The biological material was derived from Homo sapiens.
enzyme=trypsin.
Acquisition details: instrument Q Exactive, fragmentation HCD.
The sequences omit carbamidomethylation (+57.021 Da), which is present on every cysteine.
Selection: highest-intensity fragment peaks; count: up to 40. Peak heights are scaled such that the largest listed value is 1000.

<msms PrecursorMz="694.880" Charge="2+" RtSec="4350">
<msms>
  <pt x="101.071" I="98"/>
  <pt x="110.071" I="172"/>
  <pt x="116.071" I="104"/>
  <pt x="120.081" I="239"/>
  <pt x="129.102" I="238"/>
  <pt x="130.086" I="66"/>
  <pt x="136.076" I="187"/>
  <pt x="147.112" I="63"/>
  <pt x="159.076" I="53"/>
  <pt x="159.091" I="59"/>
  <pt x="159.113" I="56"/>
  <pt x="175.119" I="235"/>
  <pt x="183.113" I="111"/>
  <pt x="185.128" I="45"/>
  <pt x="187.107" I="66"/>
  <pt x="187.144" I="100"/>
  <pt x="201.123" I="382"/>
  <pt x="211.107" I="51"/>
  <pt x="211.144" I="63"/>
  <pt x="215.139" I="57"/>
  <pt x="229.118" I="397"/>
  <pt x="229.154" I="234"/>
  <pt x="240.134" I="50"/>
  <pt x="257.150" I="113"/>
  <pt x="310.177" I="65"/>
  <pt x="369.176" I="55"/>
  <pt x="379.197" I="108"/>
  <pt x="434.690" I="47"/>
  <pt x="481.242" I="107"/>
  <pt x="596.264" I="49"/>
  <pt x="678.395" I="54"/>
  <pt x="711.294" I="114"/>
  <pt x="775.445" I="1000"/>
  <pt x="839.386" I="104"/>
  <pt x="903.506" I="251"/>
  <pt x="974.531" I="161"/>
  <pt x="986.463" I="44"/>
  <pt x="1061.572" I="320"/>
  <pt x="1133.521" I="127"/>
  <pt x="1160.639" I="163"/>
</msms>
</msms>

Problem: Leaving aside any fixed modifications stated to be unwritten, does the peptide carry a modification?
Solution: The answer is no.

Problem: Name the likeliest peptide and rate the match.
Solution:
1. EVVSAQPATFLAR (secure)

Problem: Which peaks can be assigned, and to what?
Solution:
ion	m/z
immonium Q	101.071
immonium F	120.081
internal SA	159.076
internal VS-CO	159.113
y1+	175.119
internal LA	185.128
internal VS	187.107
a2+	201.123
b2-H2O+	211.107
b2+	229.118
b3-H2O+	310.177
y6+	678.395
y7+	775.445
y8+	903.506
y9+	974.531
y10+	1061.572
y11+	1160.639

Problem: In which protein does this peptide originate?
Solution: Progranulin (GRN, P28799), residues 498 to 510.

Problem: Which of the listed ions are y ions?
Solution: y1, y6, y7, y8, y9, y10 and y11.

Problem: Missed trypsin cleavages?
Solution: Zero.